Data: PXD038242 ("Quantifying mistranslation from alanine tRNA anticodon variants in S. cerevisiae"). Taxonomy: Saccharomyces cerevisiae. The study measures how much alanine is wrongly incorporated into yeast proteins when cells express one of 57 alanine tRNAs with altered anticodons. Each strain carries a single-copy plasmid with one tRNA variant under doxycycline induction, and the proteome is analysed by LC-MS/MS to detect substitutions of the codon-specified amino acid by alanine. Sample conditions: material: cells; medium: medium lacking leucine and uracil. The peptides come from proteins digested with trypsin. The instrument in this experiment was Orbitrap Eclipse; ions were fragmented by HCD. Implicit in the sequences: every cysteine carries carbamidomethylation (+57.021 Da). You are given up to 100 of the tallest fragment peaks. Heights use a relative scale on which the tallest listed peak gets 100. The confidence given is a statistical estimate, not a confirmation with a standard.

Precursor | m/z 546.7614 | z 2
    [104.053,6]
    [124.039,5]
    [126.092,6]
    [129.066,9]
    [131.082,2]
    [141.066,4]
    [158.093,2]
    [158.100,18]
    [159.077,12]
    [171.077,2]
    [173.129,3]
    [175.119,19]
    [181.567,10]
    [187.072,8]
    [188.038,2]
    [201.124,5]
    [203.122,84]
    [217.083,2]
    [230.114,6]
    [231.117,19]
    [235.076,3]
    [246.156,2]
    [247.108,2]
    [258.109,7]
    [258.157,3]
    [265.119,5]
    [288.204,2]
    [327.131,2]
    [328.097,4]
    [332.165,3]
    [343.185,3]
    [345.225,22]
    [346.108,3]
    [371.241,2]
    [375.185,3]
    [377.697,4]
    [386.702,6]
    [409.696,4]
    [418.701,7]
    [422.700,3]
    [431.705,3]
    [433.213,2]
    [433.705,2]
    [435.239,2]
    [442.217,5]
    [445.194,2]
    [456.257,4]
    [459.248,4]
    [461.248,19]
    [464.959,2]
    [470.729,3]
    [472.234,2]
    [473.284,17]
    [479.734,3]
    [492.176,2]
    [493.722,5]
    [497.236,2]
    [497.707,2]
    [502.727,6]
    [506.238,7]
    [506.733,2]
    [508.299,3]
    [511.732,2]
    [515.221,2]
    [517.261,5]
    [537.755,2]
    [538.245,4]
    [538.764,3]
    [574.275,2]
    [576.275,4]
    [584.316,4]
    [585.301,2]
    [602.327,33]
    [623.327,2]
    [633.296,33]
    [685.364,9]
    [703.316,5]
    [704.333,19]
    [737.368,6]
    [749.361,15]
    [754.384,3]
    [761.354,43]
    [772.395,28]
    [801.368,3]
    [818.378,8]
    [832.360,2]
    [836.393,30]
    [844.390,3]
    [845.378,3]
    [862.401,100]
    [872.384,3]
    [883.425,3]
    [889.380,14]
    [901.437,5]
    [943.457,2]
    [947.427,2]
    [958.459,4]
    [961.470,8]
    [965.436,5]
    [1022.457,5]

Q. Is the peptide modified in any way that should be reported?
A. No modification to report.

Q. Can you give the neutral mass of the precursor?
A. 1091.508 Da, where the mass equals 2 times (m/z − 1.00728).

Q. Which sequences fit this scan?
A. MVTGAGDNTAR
Match probability: 99%
Competing matches: none close

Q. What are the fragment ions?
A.
- y1 +R, 175.119
- y2 +A, 246.156
- y4 +NT, 461.248
- y5 +D, 576.275
- y6 +G, 633.296
- y7 +A, 704.333
- y8 +G, 761.354
- y9 +T, 862.401
- y9^2+, 431.705
- y10 +V, 961.470
- b2 +MV, 231.117
- b3 +T, 332.165
- y1-NH3, 158.093
- y9-H2O, 844.390
- y9-NH3, 845.378
- y9-H2O^2+, 422.700
- y10-H2O, 943.457
- y10-H2O^2+, 472.234
- b5-H2O, 442.217
- a2, 203.122
- precursor-H2O^2+, 537.755
- precursor-NH3^2+, 538.245
- int. GA, 129.066
- int. TG-CO, 131.082
- int. TG-H2O, 141.066
- int. TG, 159.077
- int. VT-CO, 173.129
- int. VT, 201.124
- int. TGA, 230.114
- immonium M, 104.053

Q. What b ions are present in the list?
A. b2 and b3.

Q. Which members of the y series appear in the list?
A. y1, y2, y4, y5, y6, y7, y8, y9 and y10.

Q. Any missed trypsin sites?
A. No.

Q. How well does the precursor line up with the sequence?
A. The calculated m/z comes out at 546.7588, for an error of +4.8 ppm.